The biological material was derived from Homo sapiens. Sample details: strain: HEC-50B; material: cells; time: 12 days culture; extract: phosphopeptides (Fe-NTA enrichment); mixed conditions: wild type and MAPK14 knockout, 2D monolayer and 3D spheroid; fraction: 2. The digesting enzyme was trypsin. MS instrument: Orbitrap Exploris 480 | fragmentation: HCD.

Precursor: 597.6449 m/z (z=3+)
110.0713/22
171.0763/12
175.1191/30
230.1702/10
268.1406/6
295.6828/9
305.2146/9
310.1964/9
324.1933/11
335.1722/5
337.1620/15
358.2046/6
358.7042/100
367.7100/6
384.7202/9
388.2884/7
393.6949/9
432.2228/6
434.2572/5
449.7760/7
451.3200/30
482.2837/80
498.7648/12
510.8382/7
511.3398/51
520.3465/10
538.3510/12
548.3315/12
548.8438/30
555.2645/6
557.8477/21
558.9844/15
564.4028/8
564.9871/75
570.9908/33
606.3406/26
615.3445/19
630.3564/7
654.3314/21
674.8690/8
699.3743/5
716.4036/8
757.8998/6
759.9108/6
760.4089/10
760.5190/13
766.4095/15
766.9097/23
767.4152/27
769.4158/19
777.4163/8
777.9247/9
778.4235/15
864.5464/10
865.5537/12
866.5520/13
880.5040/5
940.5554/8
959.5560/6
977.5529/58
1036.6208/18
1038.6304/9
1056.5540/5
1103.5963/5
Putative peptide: [+304.2071]-ERGS[+79.9663]PLLGDHAVR 99%
PTMs: a TMTpro tag on the N-terminus and phosphorylation on S4
Calculated monoisotopic mass: 1789.9161 Da
Error: -1.8 ppm
Matched intensity: 46%
Bonds covered: 9 of 12
Measured neutral mass: 1789.913 Da
Stretches of unproven order: G8-D9, H10-V12
Annotated peaks:
  358.7042 b4-H3PO4^2
  482.2837 y4
  564.9871 parent-H3PO4^3
  977.5529 y9
  175.1191 y1
  767.4152 y7
  606.3406 b9-H3PO4^2
  110.0713 imm. H
  654.3314 y6
  324.1933 b3^2
  305.2146 tag ion
  295.6828 b2^2
  716.4036 b4-H3PO4
  674.8690 b10-H3PO4^2
  630.3564 b3-NH3
  880.5040 y8
  434.2572 b1
  1103.5963 y11-H3PO4